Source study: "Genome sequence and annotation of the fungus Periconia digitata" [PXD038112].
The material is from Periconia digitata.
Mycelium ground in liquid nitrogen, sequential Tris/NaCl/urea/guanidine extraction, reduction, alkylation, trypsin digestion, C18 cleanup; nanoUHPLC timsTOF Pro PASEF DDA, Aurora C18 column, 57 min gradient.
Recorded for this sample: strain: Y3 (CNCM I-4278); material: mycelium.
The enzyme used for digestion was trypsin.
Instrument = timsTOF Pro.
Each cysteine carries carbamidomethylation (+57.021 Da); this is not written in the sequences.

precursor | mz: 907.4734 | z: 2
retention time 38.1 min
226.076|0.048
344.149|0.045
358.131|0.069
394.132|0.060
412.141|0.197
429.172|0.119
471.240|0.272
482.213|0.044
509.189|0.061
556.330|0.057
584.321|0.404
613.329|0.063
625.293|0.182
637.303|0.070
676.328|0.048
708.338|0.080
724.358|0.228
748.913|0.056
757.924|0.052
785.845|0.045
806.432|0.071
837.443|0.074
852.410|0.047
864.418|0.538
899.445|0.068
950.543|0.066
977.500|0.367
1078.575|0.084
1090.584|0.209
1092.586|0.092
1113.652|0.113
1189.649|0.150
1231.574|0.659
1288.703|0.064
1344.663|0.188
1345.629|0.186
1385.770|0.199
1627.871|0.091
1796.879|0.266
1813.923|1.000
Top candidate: ADNQPVVLIQVFEGER
Assignment confidence: very strong
Molecular formula: C80H128N22O26; Precursor error: -2.6 ppm; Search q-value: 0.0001; Cleavage: one end was not made by the enzyme; Residues the ladder does not order: A1-D2, N3-Q4, P5-V6, V11-R16
Marked peaks:
226.076|0.048 (?)
344.149|0.045 (?)
358.131|0.069 (internal DNQ)
394.132|0.060 (?)
412.141|0.197 (b4-NH3)
429.172|0.119 (b4)
471.240|0.272 (?)
482.213|0.044 (?)
509.189|0.061 (?)
556.330|0.057 (?)
584.321|0.404 (?)
613.329|0.063 (?)
625.293|0.182 (b6)
637.303|0.070 (?)
676.328|0.048 (?)
708.338|0.080 (?)
724.358|0.228 (b7)
748.913|0.056 (y13-NH3++)
757.924|0.052 (?)
785.845|0.045 (?)
806.432|0.071 (?)
837.443|0.074 (b8)
852.410|0.047 (?)
864.418|0.538 (y7)
899.445|0.068 (?)
950.543|0.066 (?)
977.500|0.367 (y8)
1078.575|0.084 (b10)
1090.584|0.209 (y9)
1092.586|0.092 (?)
1113.652|0.113 (?)
1189.649|0.150 (y10)
1231.574|0.659 (?)
1288.703|0.064 (?)
1344.663|0.188 (?)
1345.629|0.186 (?)
1385.770|0.199 (y12)
1627.871|0.091 (y14)
1796.879|0.266 (?)
1813.923|1.000 (?)